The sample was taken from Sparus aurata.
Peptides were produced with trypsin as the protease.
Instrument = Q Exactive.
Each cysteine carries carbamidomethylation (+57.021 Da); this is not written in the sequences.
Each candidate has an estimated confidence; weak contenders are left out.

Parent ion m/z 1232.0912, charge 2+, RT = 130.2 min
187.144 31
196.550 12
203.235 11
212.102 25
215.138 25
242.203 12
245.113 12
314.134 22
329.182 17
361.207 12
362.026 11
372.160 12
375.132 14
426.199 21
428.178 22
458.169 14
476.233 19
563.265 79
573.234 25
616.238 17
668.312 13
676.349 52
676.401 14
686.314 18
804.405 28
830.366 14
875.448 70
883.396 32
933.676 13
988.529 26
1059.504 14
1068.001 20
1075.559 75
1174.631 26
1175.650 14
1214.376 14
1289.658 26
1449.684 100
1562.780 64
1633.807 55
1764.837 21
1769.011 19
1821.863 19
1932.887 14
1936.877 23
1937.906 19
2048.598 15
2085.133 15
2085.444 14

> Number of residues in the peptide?
It has 23 residues.

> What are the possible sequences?
TINPTDGMAICDVSLAQISDVDK
P(correct): 0.99
Runners-up: -

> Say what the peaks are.
187.144: a2, 212.102: int(NP), 215.138: b2, 245.113: y2-NH3, 314.134: int(PTD), 329.182: b3, 361.207: y3, 375.132: int(CDV), 428.178: int(NPTD), 476.233: y4, 563.265: y5, 573.234: int(PTDGMA), 676.349: y6, 804.405: y7, 830.366: b8, 875.448: y8, 883.396: b9-H2O, 988.529: y9, 1068.001: y20²⁺, 1075.559: y10, 1174.631: y11, 1289.658: y12, 1449.684: y13, 1562.780: y14, 1633.807: y15, 1764.837: y16, 1821.863: y17, 1936.877: y18